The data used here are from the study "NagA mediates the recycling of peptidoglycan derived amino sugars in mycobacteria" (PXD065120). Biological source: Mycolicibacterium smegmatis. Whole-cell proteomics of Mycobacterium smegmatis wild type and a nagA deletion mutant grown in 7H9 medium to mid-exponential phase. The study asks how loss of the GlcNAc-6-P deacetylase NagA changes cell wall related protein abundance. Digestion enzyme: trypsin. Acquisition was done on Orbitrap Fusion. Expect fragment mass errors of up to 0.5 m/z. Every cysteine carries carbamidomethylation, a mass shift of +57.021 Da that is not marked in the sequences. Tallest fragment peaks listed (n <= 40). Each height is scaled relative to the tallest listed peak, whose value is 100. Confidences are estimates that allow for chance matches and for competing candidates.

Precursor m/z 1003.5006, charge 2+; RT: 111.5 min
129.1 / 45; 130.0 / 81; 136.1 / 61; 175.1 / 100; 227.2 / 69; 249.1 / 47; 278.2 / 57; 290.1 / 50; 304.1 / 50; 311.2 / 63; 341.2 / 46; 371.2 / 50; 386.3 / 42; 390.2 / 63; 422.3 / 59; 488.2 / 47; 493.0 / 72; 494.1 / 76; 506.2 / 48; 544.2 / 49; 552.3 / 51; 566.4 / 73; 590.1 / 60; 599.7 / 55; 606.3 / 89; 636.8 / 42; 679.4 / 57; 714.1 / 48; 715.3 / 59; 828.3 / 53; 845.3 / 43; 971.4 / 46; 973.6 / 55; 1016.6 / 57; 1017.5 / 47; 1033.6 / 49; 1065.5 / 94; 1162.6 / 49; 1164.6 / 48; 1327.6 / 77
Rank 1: IIYFAAYVITSVDDEMR 90%
Modifications: none | Calculated mass: 2004.9867 Da | Bond coverage: 6 of 16 | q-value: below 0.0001 | Protein: DNA-directed RNA polymerase subunit beta' (rpoC, A0QS66) | Observed mass: 2004.987 Da | Residues whose order the peaks leave open: F4-A6, I9-M16
Fragment annotation:
129.1 / 45 "?"; 130.0 / 81 "?"; 136.1 / 61 "Y immonium"; 175.1 / 100 "y1"; 227.2 / 69 "b2"; 249.1 / 47 "?"; 278.2 / 57 "?"; 290.1 / 50 "?"; 304.1 / 50 "?"; 311.2 / 63 "?"; 341.2 / 46 "?"; 371.2 / 50 "?"; 386.3 / 42 "?"; 390.2 / 63 "b3"; 422.3 / 59 "?"; 488.2 / 47 "?"; 493.0 / 72 "?"; 494.1 / 76 "?"; 506.2 / 48 "?"; 544.2 / 49 "?"; 552.3 / 51 "?"; 566.4 / 73 "?"; 590.1 / 60 "?"; 599.7 / 55 "?"; 606.3 / 89 "?"; 636.8 / 42 "?"; 679.4 / 57 "b6"; 714.1 / 48 "?"; 715.3 / 59 "?"; 828.3 / 53 "?"; 845.3 / 43 "?"; 971.4 / 46 "?"; 973.6 / 55 "?"; 1016.6 / 57 "?"; 1017.5 / 47 "?"; 1033.6 / 49 "?"; 1065.5 / 94 "y9"; 1162.6 / 49 "?"; 1164.6 / 48 "y10"; 1327.6 / 77 "y11"